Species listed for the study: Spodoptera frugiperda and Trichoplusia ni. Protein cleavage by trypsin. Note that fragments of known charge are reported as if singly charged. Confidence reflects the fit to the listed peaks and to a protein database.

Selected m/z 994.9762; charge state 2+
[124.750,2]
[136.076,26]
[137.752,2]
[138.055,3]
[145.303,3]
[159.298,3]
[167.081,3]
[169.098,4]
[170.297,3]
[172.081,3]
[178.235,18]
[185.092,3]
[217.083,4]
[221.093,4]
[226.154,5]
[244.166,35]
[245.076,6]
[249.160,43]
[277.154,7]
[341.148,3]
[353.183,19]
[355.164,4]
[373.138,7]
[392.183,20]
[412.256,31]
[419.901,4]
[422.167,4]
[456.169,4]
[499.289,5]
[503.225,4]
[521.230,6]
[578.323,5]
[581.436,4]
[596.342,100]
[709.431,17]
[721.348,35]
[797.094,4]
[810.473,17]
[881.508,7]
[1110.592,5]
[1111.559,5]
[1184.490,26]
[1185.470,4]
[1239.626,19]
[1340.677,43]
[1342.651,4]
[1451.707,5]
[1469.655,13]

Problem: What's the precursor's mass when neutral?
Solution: 1987.938 Da, calculated as (m/z − 1.00728) × 2.

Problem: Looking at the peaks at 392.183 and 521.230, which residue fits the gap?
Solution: The two peaks differ by 129.047; this matches glutamate (E), residue mass 129.043.

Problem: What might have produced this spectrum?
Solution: YIDEQTEDNATLPSPAPK
P(correct): 0.99
Could also be: none found

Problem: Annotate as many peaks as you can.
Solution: {"y2": 244.166, "y4": 412.256, "y5": 499.289, "y6": 596.342, "y7": 709.431, "y8": 810.473, "y9": 881.508, "y11": 1110.592, "y12": 1239.626, "y13": 1340.677, "b2": 277.154, "b3": 392.183, "b4": 521.230, "y2-H2O": 226.154, "y6-H2O": 578.323, "y14-NH3": 1451.707, "a2": 249.160, "internal-PS-H2O": 167.081, "internal-PA": 169.098, "internal-PS": 185.092, "internal-DE-CO": 217.083, "internal-DE": 245.076, "internal-PSPA": 353.183, "internal-DEQ": 373.138, "immonium Y": 136.076}

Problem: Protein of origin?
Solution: PC4 and SFRS1-interacting protein (LOC118279795, A0A9R0DIN4, Spodoptera frugiperda), residues 227 to 244; number of other genes with the same peptide: 2.

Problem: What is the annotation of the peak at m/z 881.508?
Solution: Ion: y9. m/z: 881.508. Corresponds to the last 9 residues (ATLPSPAPK), charge 1+.

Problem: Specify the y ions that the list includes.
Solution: y2, y4, y5, y6, y7, y8, y9, y11, y12 and y13.

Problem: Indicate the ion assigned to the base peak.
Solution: m/z 596.342 is identified as y6, representing the last 6 residues (PSPAPK), charge 1+.